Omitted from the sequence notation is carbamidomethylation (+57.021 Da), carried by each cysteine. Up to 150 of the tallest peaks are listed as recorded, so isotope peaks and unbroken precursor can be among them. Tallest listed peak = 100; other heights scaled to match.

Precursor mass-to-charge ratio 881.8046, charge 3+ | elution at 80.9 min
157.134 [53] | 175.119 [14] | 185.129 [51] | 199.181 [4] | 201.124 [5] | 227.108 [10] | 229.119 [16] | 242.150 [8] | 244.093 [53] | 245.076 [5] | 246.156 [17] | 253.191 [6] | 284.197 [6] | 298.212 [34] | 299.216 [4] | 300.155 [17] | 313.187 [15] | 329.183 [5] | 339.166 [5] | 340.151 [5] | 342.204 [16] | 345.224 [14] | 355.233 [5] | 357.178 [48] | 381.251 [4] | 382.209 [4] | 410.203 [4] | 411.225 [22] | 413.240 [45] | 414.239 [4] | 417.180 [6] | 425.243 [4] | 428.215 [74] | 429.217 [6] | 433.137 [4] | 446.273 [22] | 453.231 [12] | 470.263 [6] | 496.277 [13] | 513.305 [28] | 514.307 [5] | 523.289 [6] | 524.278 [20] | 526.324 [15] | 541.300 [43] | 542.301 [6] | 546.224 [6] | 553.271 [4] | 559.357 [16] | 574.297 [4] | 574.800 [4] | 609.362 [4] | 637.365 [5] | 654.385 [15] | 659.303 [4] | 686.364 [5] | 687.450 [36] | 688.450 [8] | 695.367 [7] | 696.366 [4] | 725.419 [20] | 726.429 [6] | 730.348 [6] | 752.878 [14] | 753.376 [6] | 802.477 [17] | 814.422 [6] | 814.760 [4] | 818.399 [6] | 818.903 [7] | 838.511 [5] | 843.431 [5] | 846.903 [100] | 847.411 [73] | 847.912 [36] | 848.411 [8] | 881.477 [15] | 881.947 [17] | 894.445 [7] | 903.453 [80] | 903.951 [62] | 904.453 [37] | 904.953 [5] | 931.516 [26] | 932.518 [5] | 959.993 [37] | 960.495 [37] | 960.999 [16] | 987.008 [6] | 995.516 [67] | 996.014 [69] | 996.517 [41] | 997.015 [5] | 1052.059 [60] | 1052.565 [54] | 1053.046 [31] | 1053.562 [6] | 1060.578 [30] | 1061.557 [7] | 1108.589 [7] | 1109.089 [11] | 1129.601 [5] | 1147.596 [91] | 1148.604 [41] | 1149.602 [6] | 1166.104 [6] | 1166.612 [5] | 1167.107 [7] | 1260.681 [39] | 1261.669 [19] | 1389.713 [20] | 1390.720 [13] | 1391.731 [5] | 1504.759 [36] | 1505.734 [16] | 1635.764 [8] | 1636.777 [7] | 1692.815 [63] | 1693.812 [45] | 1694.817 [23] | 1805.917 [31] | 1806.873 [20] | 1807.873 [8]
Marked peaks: y1 +R (175.119) | y2 +A (246.156) | y3 +V (345.224) | y4 +T (446.273) | y5 +L (559.357) | y6 +K (687.450) | y7 +D (802.477) | y8 +E (931.516) | y9 +E (1060.578) | y10 +S (1147.596) | y10^2 (574.297) | y11 +L (1260.681) | y12 +E (1389.713) | y12^2 (695.367) | y13 +D (1504.759) | y13^2 (752.878) | y14^2 +M (818.399) | y15 +G (1692.815) | y15^2 (846.903) | y16 +L (1805.917) | y16^2 (903.453) | y17^2 +I (959.993) | y18^2 +A (995.516) | y19^2 +I (1052.059) | y20^2 +I (1108.589) | y21^2 +D (1166.104) | b2 +AL (185.129) | b3 +Q (313.187) | b4 +D (428.215) | b5 +I (541.300) | b6 +I (654.385) | b7 +A (725.419) | b8 +I (838.511) | y10-18 (1129.601) | y12-18^2 (686.364) | y16-18^2 (894.445) | y18-17^2 (987.008) | b4-18 (410.203) | b5-18 (523.289) | b5-17 (524.278) | b6-17 (637.365) | a2 (157.134) | a5 (513.305) | int. LS (201.124) | int. DI (229.119) | int. LQ (242.150) | int. QD (244.093) | int. DE (245.076) | int. ILG (284.197) | int. IIA (298.212) | int. DII (342.204) | int. AILG (355.233) | int. LQD (357.178) | int. DIIA (413.240) | int. LGMD (417.180) | int. GMDE (433.137) | int. LQDI (470.263) | int. IIA M+1 (299.216) | b4 M+1 (429.217) | a5 M+1 (514.307) | b5 M+1 (542.301) | y10^2 M+1 (574.800) | y6 M+1 (688.450) | b7 M+1 (726.429) | y13^2 M+1 (753.376) | y14^2 M+1 (818.903) | y15^2 M+1 (847.411) | y15^2 M+2 (847.912) | y15^2 M+3 (848.411) | y16^2 M+1 (903.951) | y16^2 M+2 (904.453) | y16^2 M+3 (904.953) | y8 M+1 (932.518) | y17^2 M+1 (960.495) | y17^2 M+2 (960.999) | y18^2 M+1 (996.014) | y18^2 M+2 (996.517) | y18^2 M+3 (997.015) | y19^2 M+1 (1052.565) | y20^2 M+1 (1109.089) | y10 M+1 (1148.604) | y10 M+2 (1149.602) | y21^2 M+1 (1166.612) | y21^2 M+2 (1167.107) | y12 M+1 (1390.720) | y12 M+2 (1391.731) | y15 M+1 (1693.812) | y15 M+2 (1694.817)
Likeliest peptide: ALQDIIAILGMDELSEEDKLTVAR - 0.99
Modified residues: none; Error: +3.1 ppm; Share of listed intensity explained: 87%; Backbone bonds with an ion: 22 of 23; Protein match: ATP synthase subunit beta (atpD, Q57B88); Organism: Brucella abortus; Measured neutral mass: 2642.392 Da

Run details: This one is from Brucella abortus. Enzyme used for proteolysis: trypsin. Instrument: Q Exactive.